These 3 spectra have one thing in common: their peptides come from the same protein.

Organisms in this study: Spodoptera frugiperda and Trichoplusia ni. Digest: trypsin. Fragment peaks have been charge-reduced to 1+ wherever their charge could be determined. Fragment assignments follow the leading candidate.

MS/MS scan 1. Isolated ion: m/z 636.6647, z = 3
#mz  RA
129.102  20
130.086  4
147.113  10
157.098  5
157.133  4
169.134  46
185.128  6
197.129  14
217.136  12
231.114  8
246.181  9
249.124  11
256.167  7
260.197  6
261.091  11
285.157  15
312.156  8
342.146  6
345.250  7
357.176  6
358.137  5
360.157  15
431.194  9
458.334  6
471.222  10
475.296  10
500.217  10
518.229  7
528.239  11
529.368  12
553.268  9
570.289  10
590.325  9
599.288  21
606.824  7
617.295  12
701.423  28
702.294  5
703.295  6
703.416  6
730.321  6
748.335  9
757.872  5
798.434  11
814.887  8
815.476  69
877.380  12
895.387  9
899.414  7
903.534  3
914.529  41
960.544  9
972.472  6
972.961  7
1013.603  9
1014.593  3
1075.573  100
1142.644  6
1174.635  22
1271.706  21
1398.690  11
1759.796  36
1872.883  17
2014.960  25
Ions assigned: 147.113 -> y1+ +K | 246.181 -> y2+ +V | 345.250 -> y3+ +V | 458.334 -> y4+ +L | 529.368 -> y5+ +A | 701.423 -> y7+ +GD | 815.476 -> y8+ +N | 914.529 -> y9+ +V | 1013.603 -> y10+ +V | 1142.644 -> y11+ +E | 895.387 -> b8+ | 129.102 -> y1-H2O+ | 130.086 -> y1-NH3+ | 798.434 -> y8-NH3+ | 360.157 -> b3-H2O+ | 431.194 -> b4-H2O+ | 518.229 -> b5-H2O+ | 617.295 -> b6-H2O+ | 748.335 -> b7-H2O+ | 877.380 -> b8-H2O+ | 249.124 -> a2+ | 357.176 -> internal-GDAL | 358.137 -> internal-NGDA
Call: EFTASVMEVVNGDALVVK
Estimated probability: 99%
Alternatives: nothing close

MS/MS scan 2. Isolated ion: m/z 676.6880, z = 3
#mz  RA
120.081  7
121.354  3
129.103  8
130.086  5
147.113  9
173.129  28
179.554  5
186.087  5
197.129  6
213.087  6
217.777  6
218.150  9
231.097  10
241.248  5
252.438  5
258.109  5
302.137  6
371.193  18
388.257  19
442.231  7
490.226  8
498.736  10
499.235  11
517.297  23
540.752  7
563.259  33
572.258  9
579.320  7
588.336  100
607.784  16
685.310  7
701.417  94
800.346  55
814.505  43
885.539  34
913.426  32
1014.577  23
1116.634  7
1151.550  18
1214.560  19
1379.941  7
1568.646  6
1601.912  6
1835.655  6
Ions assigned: 147.113 -> y1+ +K | 218.150 -> y2+ +A | 388.257 -> y4+ +GL | 517.297 -> y5+ +E | 588.336 -> y6+ +A | 701.417 -> y7+ +L | 814.505 -> y8+ +L | 885.539 -> y9+ +A | 1014.577 -> y10+ +E | 213.087 -> b2+ +DP | 442.231 -> b4+ +TK | 800.346 -> b7+ +DEN | 913.426 -> b8+ +L | 572.258 -> b10++ +TE | 1214.560 -> b11+ +A | 607.784 -> b11++ | 129.103 -> y1-H2O+ | 130.086 -> y1-NH3+ | 498.736 -> b9-H2O++ | 499.235 -> b9-NH3++ | 563.259 -> b10-H2O++ | 231.097 -> internal-TE | 258.109 -> internal-AEG | 302.137 -> internal-TEA | 371.193 -> internal-LAEG
Call: DPTKDENLTEALLAEGLAK
Estimated probability: 99%
Alternatives: nothing close

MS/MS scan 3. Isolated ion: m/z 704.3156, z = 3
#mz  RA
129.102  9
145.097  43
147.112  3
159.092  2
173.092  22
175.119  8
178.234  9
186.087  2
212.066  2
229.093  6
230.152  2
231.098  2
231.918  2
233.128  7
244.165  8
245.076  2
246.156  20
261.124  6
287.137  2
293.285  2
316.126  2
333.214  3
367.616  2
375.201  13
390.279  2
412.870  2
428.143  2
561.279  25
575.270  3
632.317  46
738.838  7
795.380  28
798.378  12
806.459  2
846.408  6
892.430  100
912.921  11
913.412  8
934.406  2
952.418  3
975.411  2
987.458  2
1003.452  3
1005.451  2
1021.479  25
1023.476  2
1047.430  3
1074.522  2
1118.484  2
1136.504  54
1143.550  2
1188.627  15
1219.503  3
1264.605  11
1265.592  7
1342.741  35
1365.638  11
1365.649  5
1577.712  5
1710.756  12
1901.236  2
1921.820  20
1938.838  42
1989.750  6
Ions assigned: 175.119 -> y1+ +R | 246.156 -> y2+ +A | 375.201 -> y3+ +E | 561.279 -> y4+ +W | 632.317 -> y5+ +A | 795.380 -> y6+ +Y | 892.430 -> y7+ +P | 1021.479 -> y8+ +E | 1136.504 -> y9+ +D | 1264.605 -> y10+ +K | 1365.638 -> y11+ +T | 798.378 -> y13++ +TE | 1710.756 -> y14+ +D | 912.921 -> y15++ +N | 1938.838 -> y16+ +N | 1005.451 -> y17++ +A | 173.092 -> b2+ +TA | 287.137 -> b3+ +N | 1219.503 -> b11+ | 1003.452 -> y8-H2O+ | 1118.484 -> y9-H2O+ | 738.838 -> y12-H2O++ | 1577.712 -> y13-H2O+ | 1921.820 -> y16-NH3+ | 145.097 -> a2+ | 186.087 -> internal-AN | 229.093 -> internal-NN | 230.152 -> internal-TK | 231.098 -> internal-TE | 233.128 -> internal-PY-CO | 245.076 -> internal-DE | 261.124 -> internal-PY | 159.092 -> immonium W
Call: TANNDTETKDEPYAWEAR
Estimated probability: 99%
Alternatives: nothing close

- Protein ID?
  Staphylococcal nuclease domain-containing protein 1 (LOC113498757, A0A7E5W287, Trichoplusia ni).

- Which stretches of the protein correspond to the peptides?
  TANNDTETKDEPYAWEAR (55-72), DPTKDENLTEALLAEGLAK (106-124), EFTASVMEVVNGDALVVK (326-343).

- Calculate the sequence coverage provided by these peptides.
  Residue count: 55 covered of 895 total (6%).